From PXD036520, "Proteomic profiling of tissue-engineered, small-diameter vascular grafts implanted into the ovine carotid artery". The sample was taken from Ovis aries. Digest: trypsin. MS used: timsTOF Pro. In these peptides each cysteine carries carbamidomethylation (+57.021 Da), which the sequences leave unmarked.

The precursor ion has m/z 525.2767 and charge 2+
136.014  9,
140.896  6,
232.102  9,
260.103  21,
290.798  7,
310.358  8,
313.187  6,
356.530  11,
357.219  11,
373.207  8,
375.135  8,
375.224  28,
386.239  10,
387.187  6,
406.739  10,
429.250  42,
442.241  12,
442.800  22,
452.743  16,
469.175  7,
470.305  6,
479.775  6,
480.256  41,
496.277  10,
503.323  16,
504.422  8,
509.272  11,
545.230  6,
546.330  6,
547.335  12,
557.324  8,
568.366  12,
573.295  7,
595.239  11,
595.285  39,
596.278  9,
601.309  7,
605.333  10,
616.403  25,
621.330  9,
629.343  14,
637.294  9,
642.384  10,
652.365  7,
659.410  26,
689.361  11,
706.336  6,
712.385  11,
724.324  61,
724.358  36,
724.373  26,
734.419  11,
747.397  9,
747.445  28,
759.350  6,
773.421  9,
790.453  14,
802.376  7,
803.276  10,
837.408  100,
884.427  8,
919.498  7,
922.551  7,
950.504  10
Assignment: MQMLK[+43.0058]LDK (very weak, 35%) or something else (moderate, 65%)
Observed mass: 1048.539 Da
Interpreted peaks:
  260.103 b(2)
  357.219 y(3)-H2O
  375.224 y(3)
  546.330 y(4)
  642.384 y(5)-NH3
  659.410 y(5)
  773.421 y(6)-NH3
  790.453 y(6)